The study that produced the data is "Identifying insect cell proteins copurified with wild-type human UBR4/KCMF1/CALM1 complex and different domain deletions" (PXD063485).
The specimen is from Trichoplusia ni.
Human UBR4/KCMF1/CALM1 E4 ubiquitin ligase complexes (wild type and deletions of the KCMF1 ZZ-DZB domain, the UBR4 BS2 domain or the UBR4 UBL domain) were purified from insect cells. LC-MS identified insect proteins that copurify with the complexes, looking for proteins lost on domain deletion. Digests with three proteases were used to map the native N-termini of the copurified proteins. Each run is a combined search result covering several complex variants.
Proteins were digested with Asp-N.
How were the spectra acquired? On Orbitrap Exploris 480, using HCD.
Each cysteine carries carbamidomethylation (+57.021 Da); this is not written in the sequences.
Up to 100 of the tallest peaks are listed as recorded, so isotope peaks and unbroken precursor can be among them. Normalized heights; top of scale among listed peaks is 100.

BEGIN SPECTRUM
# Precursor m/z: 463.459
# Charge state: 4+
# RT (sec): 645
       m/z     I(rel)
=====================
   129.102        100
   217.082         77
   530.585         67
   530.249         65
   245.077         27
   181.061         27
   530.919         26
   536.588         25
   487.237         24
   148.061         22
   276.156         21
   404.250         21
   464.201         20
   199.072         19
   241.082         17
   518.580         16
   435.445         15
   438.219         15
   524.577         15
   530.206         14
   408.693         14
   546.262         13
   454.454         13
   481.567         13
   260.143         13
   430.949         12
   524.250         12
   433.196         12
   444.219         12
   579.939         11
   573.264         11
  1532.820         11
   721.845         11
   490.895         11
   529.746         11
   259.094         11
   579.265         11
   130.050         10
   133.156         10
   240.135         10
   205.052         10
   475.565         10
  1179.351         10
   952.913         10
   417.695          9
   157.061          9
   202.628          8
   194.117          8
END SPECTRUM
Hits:
* DEEEEKKEGEEDKKE: 0.99
PTMs: none | Elemental formula: C74H119N19O36 | Cleavages seen: 8 of 14 | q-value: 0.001 | From protein: Heat shock protein 83 (LOC113496266, A0A7E5VSK5) | Residues: 228-242 | Protein's organism: Trichoplusia ni | Precursor neutral mass: 1849.807 Da | Order not shown by the fragments: E3-K6, K7-E8, G9-E11
Ions assigned:
y1-H2O: 130.050
y1: 148.061
y3-NH3++: 194.117
y3++: 202.628
a2: 217.082
b2: 245.077
y4++: 260.143
y2: 276.156
y3: 404.250
y7-H2O++: 408.693
y7++: 417.695
y9++: 546.262
y14+++: 579.265